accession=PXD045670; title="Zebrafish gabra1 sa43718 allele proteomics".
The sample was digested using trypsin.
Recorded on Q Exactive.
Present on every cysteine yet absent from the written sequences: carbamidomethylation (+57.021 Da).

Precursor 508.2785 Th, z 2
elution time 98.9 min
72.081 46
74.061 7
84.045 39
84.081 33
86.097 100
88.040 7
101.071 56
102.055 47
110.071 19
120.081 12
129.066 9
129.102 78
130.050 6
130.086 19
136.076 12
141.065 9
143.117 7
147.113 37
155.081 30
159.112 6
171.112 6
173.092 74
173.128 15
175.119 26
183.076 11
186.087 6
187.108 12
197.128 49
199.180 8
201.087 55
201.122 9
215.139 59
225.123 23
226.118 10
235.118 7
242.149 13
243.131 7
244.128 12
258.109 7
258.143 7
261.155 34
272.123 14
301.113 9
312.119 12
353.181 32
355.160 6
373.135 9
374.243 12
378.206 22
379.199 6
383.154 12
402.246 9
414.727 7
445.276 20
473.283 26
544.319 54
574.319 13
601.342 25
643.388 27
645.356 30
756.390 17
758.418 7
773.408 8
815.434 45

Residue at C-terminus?
K (lysine).

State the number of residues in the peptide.
Its length is 9 residues.

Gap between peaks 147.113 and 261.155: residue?
Observed 114.042, residue mass 114.043, matched to asparagine (N).

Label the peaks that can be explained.
147.113 → y1 +K
261.155 → y2 +N
374.243 → y3 +L
445.276 → y4 +A
574.319 → y5 +E
645.356 → y6 +A
773.408 → y7 +Q
243.131 → b2 +EL
129.102 → y1-H2O
130.086 → y1-NH3
244.128 → y2-NH3
756.390 → y7-NH3
378.206 → y7-H2O^2
225.123 → b2-H2O
353.181 → b3-H2O
102.055 → a1
215.139 → a2
272.123 → internal AEA
84.045 → imm E-H2O
84.081 → imm K-NH3
86.097 → imm L/I
101.071 → imm Q

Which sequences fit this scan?
ELQAEALNK
How sure: fairly high, 90%
Looks chimeric with: AEGDVAALNR (2+), giving y1 175.119, b2 201.087, b3 258.109, b4 373.135, y3 402.246, y4 473.283, y5 544.319, y6 643.388, y7 758.418, y8 815.434